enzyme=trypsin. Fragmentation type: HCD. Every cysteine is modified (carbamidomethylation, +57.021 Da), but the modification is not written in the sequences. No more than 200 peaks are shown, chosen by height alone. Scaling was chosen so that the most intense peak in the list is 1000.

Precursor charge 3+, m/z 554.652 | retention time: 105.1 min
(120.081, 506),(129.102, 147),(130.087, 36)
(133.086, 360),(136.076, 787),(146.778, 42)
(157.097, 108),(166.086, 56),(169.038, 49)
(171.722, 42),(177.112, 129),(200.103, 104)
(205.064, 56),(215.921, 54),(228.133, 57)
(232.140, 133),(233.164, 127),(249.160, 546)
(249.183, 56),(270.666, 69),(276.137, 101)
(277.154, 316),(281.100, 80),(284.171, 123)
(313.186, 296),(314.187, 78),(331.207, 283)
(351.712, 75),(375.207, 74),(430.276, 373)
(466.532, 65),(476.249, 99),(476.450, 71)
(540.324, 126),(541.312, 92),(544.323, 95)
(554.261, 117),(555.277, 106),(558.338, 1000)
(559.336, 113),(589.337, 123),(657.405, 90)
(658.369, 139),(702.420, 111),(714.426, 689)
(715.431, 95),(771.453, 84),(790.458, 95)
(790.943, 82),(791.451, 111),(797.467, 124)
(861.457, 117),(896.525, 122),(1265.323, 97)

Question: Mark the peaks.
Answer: 232.140 -> y2, 331.207 -> y3, 430.276 -> y4, 558.338 -> y5, 657.405 -> y6, 714.426 -> y7, 861.457 -> y8, 277.154 -> b2, 476.249 -> b4, 589.337 -> b5, 702.420 -> b6, 541.312 -> y5-NH3, 797.467 -> y8-CH4SO, 896.525 -> y9-CH4SO, 249.160 -> a2, 129.102 -> internal GV-CO, 157.097 -> internal GV, 200.103 -> internal AQ, 205.064 -> internal M(ox)G, 228.133 -> internal VQ, 313.186 -> internal LAQ, 136.076 -> Y immonium, 314.187 -> internal LAQ isotope, 559.336 -> y5 isotope, 715.431 -> y7 isotope

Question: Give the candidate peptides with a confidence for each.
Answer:
1) YLAQIIVM(ox)GVQVVGR, probability 0.99

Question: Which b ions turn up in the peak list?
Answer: b2, b4, b5 and b6.

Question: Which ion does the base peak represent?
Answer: The ion y5 gives the peak at m/z 558.338; it corresponds to the last 5 residues (QVVGR), charge 1+.

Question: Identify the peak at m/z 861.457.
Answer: At m/z 861.457: y8, corresponding to the last 8 residues (MGVQVVGR), charge 1+.

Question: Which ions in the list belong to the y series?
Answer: y2, y3, y4, y5, y6, y7 and y8.